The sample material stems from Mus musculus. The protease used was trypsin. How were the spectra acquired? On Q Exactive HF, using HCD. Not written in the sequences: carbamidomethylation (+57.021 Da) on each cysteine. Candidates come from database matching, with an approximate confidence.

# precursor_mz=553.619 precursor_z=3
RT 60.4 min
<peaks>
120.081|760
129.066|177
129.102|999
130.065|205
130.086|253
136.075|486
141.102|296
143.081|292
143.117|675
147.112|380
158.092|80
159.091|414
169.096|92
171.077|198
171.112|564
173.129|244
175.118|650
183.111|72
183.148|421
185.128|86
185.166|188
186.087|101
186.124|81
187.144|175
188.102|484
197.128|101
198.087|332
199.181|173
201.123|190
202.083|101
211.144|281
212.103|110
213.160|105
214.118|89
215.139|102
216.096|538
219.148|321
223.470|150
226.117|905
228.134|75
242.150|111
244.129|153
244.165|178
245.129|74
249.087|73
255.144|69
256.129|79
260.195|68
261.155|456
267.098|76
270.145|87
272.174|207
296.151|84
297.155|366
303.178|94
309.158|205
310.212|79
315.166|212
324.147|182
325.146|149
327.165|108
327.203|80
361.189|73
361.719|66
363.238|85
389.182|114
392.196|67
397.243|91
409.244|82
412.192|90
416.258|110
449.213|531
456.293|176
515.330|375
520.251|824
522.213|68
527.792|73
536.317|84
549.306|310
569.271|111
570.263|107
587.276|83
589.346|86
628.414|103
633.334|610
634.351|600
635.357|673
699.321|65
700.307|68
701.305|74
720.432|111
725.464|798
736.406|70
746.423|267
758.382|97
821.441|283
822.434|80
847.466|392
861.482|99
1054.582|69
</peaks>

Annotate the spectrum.
147.112	y1
261.155	y2
392.196	y3
449.213	y4
520.251	y5
633.334	y6
746.423	y7
847.466	y8
216.096	b2
315.166	b3
587.276	b6
129.102	y1-H2O
130.086	y1-NH3
244.129	y2-NH3
1054.582	y10-H2O
527.792	y10-H2O^2+
198.087	b2-H2O
297.155	b3-H2O
569.271	b6-H2O
188.102	a2
242.150	internal-LAG
327.165	internal-PQT

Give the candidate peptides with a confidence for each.
NTVANSPQTLLAGMNK (99%)

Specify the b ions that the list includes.
b2, b3 and b6.

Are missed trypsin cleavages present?
The peptide contains none.

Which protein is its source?
ATP-binding cassette sub-family E member 1 (Abce1, P61222), residues 542 to 557.